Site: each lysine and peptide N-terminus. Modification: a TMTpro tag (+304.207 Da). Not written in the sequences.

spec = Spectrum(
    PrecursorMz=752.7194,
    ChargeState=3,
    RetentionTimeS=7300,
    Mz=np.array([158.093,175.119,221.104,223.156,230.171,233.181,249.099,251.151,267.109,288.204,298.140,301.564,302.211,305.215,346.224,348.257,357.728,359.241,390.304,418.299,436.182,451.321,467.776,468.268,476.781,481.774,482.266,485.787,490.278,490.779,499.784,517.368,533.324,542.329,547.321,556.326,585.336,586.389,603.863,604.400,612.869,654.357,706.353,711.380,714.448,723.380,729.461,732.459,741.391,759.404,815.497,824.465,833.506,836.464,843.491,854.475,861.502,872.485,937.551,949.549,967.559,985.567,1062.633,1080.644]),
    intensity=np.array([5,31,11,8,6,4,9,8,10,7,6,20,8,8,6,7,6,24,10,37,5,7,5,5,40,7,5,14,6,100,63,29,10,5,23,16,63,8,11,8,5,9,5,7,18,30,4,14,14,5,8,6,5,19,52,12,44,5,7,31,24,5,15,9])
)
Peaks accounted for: y1-NH3 (158.093), y1 (175.119), int HL-CO (223.156), int EH-H2O (249.099), int HL (251.151), int EH (267.109), y2 (288.204), int PEA (298.140), intact tag (305.215), y3 (359.241), a1 (390.304), b1 (418.299), b6-H3PO4++ (490.779), b2 (517.368), b7-H3PO4++ (547.321), y5 (585.336), b3-H3PO4 (586.389), b8-H3PO4++ (603.863), y6-H3PO4 (654.357), b4-H3PO4 (714.448), y7-H3PO4 (741.391), b5-H3PO4 (843.491), y8-H3PO4 (854.475), y9-H3PO4 (967.559), y10-H3PO4 (1080.644)
First choice: LVS(ph)QEHLLLSS(ph)PEALR - 0.95
Molecular formula: C87[13C]7H161N23[15N]2O34P2; Precursor mass error: +3.3 ppm; Matched intensity: 53%; Backbone bonds with an ion: 6 of 15; Protein match: Protein shisa-7 (Shisa7, Q8C3Q5); Position in protein: 428-443; Measured neutral mass: 2255.136 Da; Residues the ladder does not order: S3-S11, P12-E13

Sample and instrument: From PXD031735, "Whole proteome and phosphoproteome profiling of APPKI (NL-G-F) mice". Sample origin: Mus musculus. Sample conditions: material: brain. Digestion of the proteins employed trypsin. Note that the data were acquired on Q Exactive HF with HCD fragmentation.